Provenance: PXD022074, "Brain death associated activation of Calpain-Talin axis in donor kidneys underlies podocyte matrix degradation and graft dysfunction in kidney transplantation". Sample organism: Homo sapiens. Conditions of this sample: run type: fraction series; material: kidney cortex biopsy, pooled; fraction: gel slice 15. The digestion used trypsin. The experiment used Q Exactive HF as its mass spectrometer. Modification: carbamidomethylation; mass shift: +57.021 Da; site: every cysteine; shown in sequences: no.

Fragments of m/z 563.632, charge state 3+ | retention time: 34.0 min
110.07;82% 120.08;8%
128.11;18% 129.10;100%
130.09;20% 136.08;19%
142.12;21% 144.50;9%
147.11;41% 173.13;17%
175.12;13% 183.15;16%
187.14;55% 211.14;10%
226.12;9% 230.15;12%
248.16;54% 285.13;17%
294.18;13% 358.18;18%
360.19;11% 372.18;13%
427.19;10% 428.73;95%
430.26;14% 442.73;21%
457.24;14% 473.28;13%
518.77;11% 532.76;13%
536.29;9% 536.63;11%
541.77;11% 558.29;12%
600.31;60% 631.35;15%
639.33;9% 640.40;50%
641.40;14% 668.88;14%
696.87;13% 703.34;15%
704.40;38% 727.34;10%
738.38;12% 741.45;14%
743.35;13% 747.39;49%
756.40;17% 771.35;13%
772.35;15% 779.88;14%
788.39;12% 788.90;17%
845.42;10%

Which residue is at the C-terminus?
Lysine (K).

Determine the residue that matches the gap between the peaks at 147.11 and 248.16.
For a gap of 101.05, the match is threonine (T), with residue mass 101.05.

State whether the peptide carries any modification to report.
Yes, specifically oxidation on M12.

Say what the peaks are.
imm H (110.07), imm F (120.08), y1-H2O (129.10), y1-NH3 (130.09), y1 (147.11), int(PI-CO) (183.15), a2 (187.14), int(PI) (211.14), y2-H2O (230.15), y2 (248.16), int(FH) (285.13), int(PIM[+15.9949]) (358.18), int(IM[+15.9949]V) (360.19), y4-CH4SO (430.26), b8^2+ (442.73), b10-H2O^2+ (532.76), y9-H2O^2+ (536.29), b10^2+ (541.77), b6 (600.31), y6-CH4SO (640.40), y6 (704.40), y7-CH4SO (741.45), b7 (747.39), y14-CH4SO^2+ (756.40), y14-NH3^2+ (779.88), y14^2+ (788.39), y14^2+ isotope (788.90)

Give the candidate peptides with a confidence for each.
1. ITGGRDFHTPIM[+15.9949]VTK, 98%